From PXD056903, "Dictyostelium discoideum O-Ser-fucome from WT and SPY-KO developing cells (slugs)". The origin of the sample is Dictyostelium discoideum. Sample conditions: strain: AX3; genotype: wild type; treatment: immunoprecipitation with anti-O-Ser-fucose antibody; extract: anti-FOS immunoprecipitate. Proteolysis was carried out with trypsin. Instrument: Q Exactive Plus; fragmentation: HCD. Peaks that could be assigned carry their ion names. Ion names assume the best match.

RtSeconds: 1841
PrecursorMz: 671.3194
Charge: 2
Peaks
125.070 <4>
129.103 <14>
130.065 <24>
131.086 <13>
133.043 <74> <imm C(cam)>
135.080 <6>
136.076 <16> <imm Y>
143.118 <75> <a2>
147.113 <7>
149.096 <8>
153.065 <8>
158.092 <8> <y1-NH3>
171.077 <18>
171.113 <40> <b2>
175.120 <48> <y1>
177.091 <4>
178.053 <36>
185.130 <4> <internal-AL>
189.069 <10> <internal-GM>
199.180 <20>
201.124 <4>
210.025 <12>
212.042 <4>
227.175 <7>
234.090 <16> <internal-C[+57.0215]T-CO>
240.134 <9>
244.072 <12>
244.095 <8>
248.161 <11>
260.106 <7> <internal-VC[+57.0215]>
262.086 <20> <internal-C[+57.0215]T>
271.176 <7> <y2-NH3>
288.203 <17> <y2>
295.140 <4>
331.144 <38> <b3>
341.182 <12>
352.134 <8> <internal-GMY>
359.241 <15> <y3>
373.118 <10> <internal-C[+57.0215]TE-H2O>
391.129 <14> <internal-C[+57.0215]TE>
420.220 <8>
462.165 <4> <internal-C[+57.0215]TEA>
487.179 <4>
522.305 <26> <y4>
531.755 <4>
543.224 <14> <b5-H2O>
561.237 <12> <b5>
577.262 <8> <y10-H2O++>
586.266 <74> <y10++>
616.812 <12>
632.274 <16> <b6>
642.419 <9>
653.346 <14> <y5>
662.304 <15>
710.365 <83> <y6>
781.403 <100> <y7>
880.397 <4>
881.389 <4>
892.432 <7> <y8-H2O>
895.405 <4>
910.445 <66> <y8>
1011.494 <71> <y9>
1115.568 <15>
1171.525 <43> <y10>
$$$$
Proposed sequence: AVC[+57.0215]TEAGMYALR (confidence 99%)
Mods: carbamidomethylation on C3; Formula: C56H92N16O18S2; Monoisotopic mass: 1340.6217 Da; Mass error: +1.9 ppm; Backbone bonds with an ion: 10 of 11; Residues the ladder does not order: A1-V2